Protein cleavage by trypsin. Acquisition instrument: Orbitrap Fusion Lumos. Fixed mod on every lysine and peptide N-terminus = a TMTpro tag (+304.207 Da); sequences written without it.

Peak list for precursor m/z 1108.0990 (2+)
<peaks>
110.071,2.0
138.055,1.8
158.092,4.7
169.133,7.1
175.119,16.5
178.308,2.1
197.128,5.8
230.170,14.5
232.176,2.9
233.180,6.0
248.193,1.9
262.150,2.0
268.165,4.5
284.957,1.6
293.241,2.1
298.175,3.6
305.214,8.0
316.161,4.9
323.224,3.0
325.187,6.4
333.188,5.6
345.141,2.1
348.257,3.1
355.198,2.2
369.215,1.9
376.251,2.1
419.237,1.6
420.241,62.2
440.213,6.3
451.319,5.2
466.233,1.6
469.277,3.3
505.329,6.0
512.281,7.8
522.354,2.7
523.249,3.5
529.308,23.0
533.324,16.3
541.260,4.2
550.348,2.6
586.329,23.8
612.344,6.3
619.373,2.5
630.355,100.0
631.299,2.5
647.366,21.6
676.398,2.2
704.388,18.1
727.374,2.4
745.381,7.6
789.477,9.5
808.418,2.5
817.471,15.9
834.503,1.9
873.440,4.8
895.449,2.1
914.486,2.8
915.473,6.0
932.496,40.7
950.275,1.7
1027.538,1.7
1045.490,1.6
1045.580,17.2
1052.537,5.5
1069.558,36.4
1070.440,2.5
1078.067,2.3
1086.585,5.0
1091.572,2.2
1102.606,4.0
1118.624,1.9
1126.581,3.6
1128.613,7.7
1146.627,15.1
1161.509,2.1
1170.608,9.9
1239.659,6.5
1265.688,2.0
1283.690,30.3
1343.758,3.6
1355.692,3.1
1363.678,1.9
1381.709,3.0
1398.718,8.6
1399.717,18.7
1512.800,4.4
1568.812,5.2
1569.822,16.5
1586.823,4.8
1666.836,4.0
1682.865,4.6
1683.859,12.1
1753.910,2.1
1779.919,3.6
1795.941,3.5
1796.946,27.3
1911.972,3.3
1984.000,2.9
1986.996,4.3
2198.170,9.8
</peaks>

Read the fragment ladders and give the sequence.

The precursor ion at m/z 1108.0990 carries charge 2+, so its neutral mass is 2214.183 Da.

y ladder as read from the C-terminus, with water plus a proton (19.018) as the base:
y1 175.119: +156.101 = R
y2 262.150: +87.031 = S
y3 333.188: +71.038 = A
y5 529.308: +196.120 = a mass that would fit P + V
y6 630.355: +101.047 = T
y7 745.381: +115.026 = D
y8 873.440: +128.059 = Q
y10 1069.558: +196.118 = a mass that would fit P + V
y11 1170.608: +101.050 = T
y12 1283.690: +113.082 = L/I
y13 1398.718: +115.028 = D
y15 1568.812: +170.094 = a mass that would fit A + V, or G + L/I
y16 1682.865: +114.053 = N
y17 1795.941: +113.076 = L/I
Last y ion to MH+: 419.25 = D with the terminal +304.21

b series, N-terminal end first, starting from the mass of a proton (1.007):
b1 420.241: +419.234 = D with the terminal +304.21
b2 533.324: +113.083 = L/I
b3 647.366: +114.042 = N
b4 704.388: +57.022 = G
b5 817.471: +113.083 = L/I
b6 932.496: +115.025 = D
b7 1045.580: +113.084 = L/I
b8 1146.627: +101.047 = T

Result: DLNGLDLT[gap 196.118]QDT[gap 196.120]ASR, incomplete where a mass is shown. Mass does not tell L from I, so L stands for either.

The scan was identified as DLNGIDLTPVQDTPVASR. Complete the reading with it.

The gap of 196.118 is PV, calculated 196.121.
The gap of 196.120 is PV, calculated 196.121.
Total: 2214.182 Da calculated, 2214.183 Da from the precursor.

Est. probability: 0.99
Ions assigned:
y1-NH3 158.092
int. PV-CO 169.133
y1 175.119
int. PV 197.128
y2 262.150
int. PVA 268.165
int. TPV 298.175
intact tag 305.214
y3-NH3 316.161
int. PVQ 325.187
y3 333.188
int. QDT 345.141
int. PVAS 355.198
int. TPVA 369.215
b1 420.241
int. PVQD 440.213
a2 505.329
y5-NH3 512.281
y5 529.308
b2 533.324
int. PVQDT 541.260
y6-H2O 612.344
a3 619.373
y6 630.355
b3 647.366
b4 704.388
y7-H2O 727.374
y7 745.381
a5 789.477
b5 817.471
y8 873.440
b6-H2O 914.486
b6-NH3 915.473
b6 932.496
b7 1045.580
y10-NH3 1052.537
y10 1069.558
b8-H2O 1128.613
b8 1146.627
y11 1170.608
y12-H2O 1265.688
y12 1283.690
y13 1398.718
y15 1568.812
y16 1682.865
y17 1795.941